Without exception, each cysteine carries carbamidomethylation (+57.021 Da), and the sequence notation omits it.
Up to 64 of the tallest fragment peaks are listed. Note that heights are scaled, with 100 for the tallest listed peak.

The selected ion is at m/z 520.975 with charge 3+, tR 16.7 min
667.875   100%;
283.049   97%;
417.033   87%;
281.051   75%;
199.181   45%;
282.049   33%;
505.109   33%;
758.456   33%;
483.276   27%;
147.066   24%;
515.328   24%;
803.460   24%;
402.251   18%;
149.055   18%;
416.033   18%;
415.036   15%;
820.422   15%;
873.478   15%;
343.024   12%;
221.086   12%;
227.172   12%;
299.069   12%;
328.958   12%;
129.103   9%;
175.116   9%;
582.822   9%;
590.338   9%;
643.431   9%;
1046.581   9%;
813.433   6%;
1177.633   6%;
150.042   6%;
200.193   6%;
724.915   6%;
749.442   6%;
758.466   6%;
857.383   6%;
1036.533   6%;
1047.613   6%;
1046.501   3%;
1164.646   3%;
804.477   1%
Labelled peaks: {"y1": 175.12, "y3": 402.25, "y4": 515.33, "y5": 643.43, "y6": 758.46, "y7": 873.48, "y8": 1036.53, "y9": 1164.65, "y9++": 582.82, "y11++": 667.88, "y12+++": 483.28, "b2": 227.17, "b7": 803.46, "b9": 1046.58, "a2": 199.18}
Possible identities:
* LIGLKYDDKIVQR (prob. 0.99)
PTMs: none
Bond coverage: 10 of 12
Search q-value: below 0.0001

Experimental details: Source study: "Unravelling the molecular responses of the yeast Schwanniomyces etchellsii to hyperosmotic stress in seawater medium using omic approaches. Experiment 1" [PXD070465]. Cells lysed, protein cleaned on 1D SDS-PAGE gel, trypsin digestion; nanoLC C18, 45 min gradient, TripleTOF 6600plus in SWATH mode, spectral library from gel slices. Protein cleavage by trypsin. Acquisition was done on TripleTOF 6600+.